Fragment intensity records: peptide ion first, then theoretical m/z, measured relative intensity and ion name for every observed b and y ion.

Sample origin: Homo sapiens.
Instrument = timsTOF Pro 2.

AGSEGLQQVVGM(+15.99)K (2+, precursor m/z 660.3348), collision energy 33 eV
294.148(47.9) "y2"
351.170(60.5) "y3"
450.238(19.7) "y4"
515.246(28.2) "b6"
549.307(34.5) "y5"
643.305(37.3) "b7"
677.365(59.1) "y6"
771.363(55.6) "b8"
805.424(49.3) "y7"
870.432(7.0) "b9"
918.508(100.0) "y8"
969.500(35.2) "b10"
975.529(50.7) "y9"
1104.572(29.6) "y10"

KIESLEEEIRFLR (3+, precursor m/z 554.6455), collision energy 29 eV
352.732(32.3) "y5++"
371.229(24.9) "b3"
417.253(24.9) "y6++"
435.271(10.9) "y3"
536.282(28.0) "b9++"
546.296(88.2) "y8++"
614.333(36.7) "b10++"
646.354(36.7) "y10++"
700.388(34.1) "b6"
710.875(45.4) "y11++"
744.409(24.9) "b12++"
767.417(100.0) "y12++"
829.430(17.5) "b7"
833.499(10.0) "y6"
958.473(21.4) "b8"

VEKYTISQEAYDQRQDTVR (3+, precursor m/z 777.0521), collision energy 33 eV
357.213(37.2) "b3"
375.235(100.0) "y3"
451.744(80.4) "y7++"
490.262(23.6) "y4"
520.277(48.0) "b4"
590.789(38.5) "y9++"
618.321(28.4) "y5"
621.324(55.4) "b5"
626.307(52.7) "y10++"
690.829(64.8) "y11++"
734.408(41.2) "b6"
754.858(31.8) "y12++"
778.367(39.2) "b13++"
798.374(39.9) "y13++"
821.440(36.5) "b7"
854.916(45.3) "y14++"
856.418(53.4) "b14++"
902.480(8.8) "y7"
905.440(56.1) "y15++"
949.499(33.8) "b8"
977.961(35.1) "b16++"
986.972(86.5) "y16++"
1028.484(29.7) "b17++"
1051.019(55.4) "y17++"
1427.669(23.0) "b12"

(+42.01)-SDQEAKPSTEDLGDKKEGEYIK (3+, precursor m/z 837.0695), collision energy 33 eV
502.178(76.4) "b4"
573.215(21.5) "b5"
583.806(91.4) "y10++"
738.367(37.6) "y6"
866.462(43.0) "y7"
904.949(49.5) "y16++"
950.942(100.0) "b17++"
968.997(52.7) "y17++"
994.557(32.3) "y8"
1125.506(24.7) "b20++"
1230.512(67.7) "b11"

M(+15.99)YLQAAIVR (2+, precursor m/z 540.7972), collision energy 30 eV
424.190(12.9) "b3"
458.309(38.8) "y4"
529.346(100.0) "y5"
623.286(25.9) "b5"
657.404(72.9) "y6"
694.323(75.3) "b6"
770.488(55.3) "y7"
807.407(49.4) "b7"
933.552(55.3) "y8"

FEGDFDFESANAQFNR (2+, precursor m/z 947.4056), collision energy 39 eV
277.118(24.1) "b2"
289.162(36.9) "y2"
334.140(37.4) "b3"
436.230(32.6) "y3"
449.167(32.6) "b4"
564.289(33.2) "y4"
596.235(30.0) "b5"
635.326(62.5) "y5"
711.262(100.0) "b6"
749.369(36.9) "y6"
820.406(49.7) "y7"
858.330(32.1) "b7"
907.438(43.3) "y8"
987.373(24.1) "b8"
1036.481(25.7) "y9"
1074.405(7.5) "b9"
1145.442(13.9) "b10"
1183.549(20.3) "y10"
1298.576(34.8) "y11"
1330.522(38.5) "b12"
1445.644(13.9) "y12"
1560.671(15.0) "y13"

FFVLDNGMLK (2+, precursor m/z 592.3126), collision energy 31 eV
260.197(63.1) "y2"
295.144(100.0) "b2"
394.213(55.6) "b3"
562.302(32.3) "y5"
677.329(33.8) "y6"
790.413(75.9) "y7"
889.481(27.1) "y8"
1036.550(33.1) "y9"

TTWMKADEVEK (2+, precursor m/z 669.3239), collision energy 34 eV
276.155(47.3) "y2"
375.224(73.2) "y3"
389.182(43.8) "b3"
504.266(25.0) "y4"
619.293(54.4) "y5"
648.317(48.2) "b5"
690.330(42.0) "y6"
719.354(99.1) "b6"
818.425(96.4) "y7"
834.381(66.9) "b7"
949.466(100.0) "y8"
963.424(50.9) "b8"
1062.492(76.8) "b9"
1135.545(19.6) "y9"
1191.535(49.1) "b10"

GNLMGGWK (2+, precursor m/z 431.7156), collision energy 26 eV
285.156(15.7) "b3"
333.192(15.9) "y2"
390.214(9.3) "y3"
447.235(100.0) "y4"
473.218(7.0) "b5"
578.276(97.2) "y5"
691.360(36.8) "y6"
716.318(3.9) "b7"
805.403(8.6) "y7"

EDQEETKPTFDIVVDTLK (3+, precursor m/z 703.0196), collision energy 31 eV
260.197(50.0) "y2"
361.245(44.8) "y3"
373.135(23.3) "b3"
476.271(56.1) "y4"
502.178(68.9) "b4"
529.735(67.2) "b9++"
575.340(63.8) "y5"
624.348(63.8) "y11++"
631.221(45.7) "b5"
660.783(79.3) "b11++"
674.408(100.0) "y6"
688.395(69.8) "y12++"
738.919(36.2) "y13++"
787.492(49.1) "y7"
803.440(65.5) "y14++"
860.363(46.6) "b7"
867.962(56.9) "y15++"
902.519(74.1) "y8"
931.991(51.7) "y16++"
989.504(25.9) "y17++"
1049.588(49.1) "y9"
1150.635(33.6) "y10"
1247.688(19.8) "y11"
1476.831(35.4) "y13"

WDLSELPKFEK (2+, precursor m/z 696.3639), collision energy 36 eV
276.155(19.0) "y2"
302.114(49.3) "b2"
415.198(34.2) "b3"
423.224(19.4) "y3"
502.230(32.7) "b4"
551.319(7.7) "y4"
631.272(30.3) "b5"
648.372(100.0) "y5"
744.356(22.9) "b6"
761.456(42.6) "y6"
890.498(43.7) "y7"
969.504(26.8) "b8"
977.530(87.3) "y8"
1090.614(33.1) "y9"
1116.572(14.4) "b9"
1205.641(23.9) "y10"
1245.615(11.6) "b10"

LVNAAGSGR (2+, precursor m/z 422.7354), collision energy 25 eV
213.160(17.9) "b2"
327.203(17.9) "b3"
376.194(28.9) "y4"
398.240(6.6) "b4"
447.231(28.2) "y5"
518.268(68.8) "y6"
526.298(15.3) "b6"
632.311(100.0) "y7"
731.379(31.6) "y8"

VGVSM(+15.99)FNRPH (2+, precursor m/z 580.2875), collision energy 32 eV
253.130(21.1) "y2"
256.166(24.6) "b3"
343.198(21.1) "b4"
409.231(30.2) "y3"
490.233(43.5) "b5"
523.274(43.1) "y4"
637.301(17.7) "b6"
670.342(100.0) "y5"
751.344(22.0) "b7"
817.377(80.6) "y6"
904.409(79.3) "y7"
907.445(36.2) "b8"
1003.478(11.2) "y8"
1004.498(4.3) "b9"
1060.499(25.9) "y9"